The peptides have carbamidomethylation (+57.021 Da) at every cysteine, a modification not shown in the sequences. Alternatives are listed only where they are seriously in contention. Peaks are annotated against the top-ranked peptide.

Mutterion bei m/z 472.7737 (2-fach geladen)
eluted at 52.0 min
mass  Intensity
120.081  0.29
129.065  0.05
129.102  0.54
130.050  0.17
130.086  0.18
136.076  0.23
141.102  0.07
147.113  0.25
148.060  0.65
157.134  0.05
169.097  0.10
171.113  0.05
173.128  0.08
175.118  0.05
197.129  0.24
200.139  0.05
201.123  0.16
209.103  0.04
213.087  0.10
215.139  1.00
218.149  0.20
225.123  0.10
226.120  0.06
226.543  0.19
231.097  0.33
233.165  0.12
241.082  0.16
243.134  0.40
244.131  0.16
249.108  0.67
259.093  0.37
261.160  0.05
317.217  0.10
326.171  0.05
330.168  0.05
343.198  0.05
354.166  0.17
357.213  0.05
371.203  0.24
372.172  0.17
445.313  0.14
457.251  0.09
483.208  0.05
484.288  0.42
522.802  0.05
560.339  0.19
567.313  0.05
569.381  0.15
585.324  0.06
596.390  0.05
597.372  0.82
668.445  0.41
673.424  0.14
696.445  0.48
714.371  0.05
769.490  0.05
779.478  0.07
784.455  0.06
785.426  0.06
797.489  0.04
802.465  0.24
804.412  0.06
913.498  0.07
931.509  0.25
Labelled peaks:
y1	148.060
y2	249.108
b3	371.203
b4	484.288
b5	597.372
b6	696.445
b7	797.489
y1-H2O	130.050
y2-H2O	231.097
y3-H2O	330.168
b7-H2O	779.478
a5	569.381
a6	668.445
a7	769.490
Sequences that fit:
* RVDLIVTE (confidence 99%)
Mods: none
Molecular formula: C41H73N11O14
Calculated monoisotopic mass: 943.5338 Da
Share of listed intensity explained: 38%
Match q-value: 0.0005
Protein's organism: Fervidobacterium pennivorans
Measured neutral mass: 943.533 Da
Stretches of unproven order: R1-D3

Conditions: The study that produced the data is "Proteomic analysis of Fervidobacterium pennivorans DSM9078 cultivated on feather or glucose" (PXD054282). The sample was sourced from Fervidobacterium pennivorans DSM 9078. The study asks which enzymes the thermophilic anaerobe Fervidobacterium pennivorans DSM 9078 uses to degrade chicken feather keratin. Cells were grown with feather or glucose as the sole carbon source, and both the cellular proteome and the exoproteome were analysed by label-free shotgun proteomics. Conditions of this sample: strain: DSM 9078; genome: CP003260. enzyme=trypsin. Tandem mass spectra were obtained on Orbitrap Exploris 480.